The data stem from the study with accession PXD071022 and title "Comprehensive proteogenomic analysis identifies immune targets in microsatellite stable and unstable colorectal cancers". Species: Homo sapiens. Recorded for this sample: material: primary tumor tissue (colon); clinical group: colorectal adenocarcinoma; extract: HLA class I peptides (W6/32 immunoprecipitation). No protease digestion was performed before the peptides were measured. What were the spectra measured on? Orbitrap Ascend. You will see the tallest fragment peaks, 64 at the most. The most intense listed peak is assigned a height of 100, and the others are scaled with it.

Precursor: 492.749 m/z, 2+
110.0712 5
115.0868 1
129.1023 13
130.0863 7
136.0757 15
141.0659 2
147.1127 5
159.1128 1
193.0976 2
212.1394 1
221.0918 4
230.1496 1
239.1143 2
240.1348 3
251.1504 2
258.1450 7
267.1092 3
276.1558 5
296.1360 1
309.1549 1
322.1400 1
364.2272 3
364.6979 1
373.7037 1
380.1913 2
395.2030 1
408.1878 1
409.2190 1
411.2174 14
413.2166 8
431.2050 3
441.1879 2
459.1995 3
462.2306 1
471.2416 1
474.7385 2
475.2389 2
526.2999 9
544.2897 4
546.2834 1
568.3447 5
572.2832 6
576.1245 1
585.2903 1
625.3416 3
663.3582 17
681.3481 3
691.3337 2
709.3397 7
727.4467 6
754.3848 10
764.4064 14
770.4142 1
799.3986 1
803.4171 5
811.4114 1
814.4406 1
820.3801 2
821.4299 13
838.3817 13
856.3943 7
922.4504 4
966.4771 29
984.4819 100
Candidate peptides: {"YGTHIHEK": "99%"}
Modified residues: none; Molecular formula: C44H65N13O13; Theoretical neutral mass: 983.4825 Da; Bond coverage: 7 of 7; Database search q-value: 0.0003; Species: Homo sapiens
Ions assigned: [(147.1127, "y1"), (276.1558, "y2"), (413.2166, "y3"), (526.2999, "y4"), (663.3582, "y5"), (764.4064, "y6"), (821.4299, "y7"), (411.2174, "y7++"), (221.0918, "b2"), (322.1400, "b3"), (459.1995, "b4"), (572.2832, "b5"), (709.3397, "b6"), (838.3817, "b7"), (129.1023, "y1-H2O"), (130.0863, "y1-NH3"), (258.1450, "y2-H2O"), (395.2030, "y3-H2O"), (373.7037, "y6-H2O++"), (803.4171, "y7-H2O"), (441.1879, "b4-H2O"), (691.3337, "b6-H2O"), (820.3801, "b7-H2O"), (193.0976, "a2"), (431.2050, "a4"), (544.2897, "a5"), (681.3481, "a6"), (239.1143, "int(TH)"), (251.1504, "int(HI)"), (267.1092, "int(HE)"), (296.1360, "int(GTH)"), (380.1913, "int(IHE)"), (409.2190, "int(GTHI)"), (110.0712, "H immonium"), (136.0757, "Y immonium")]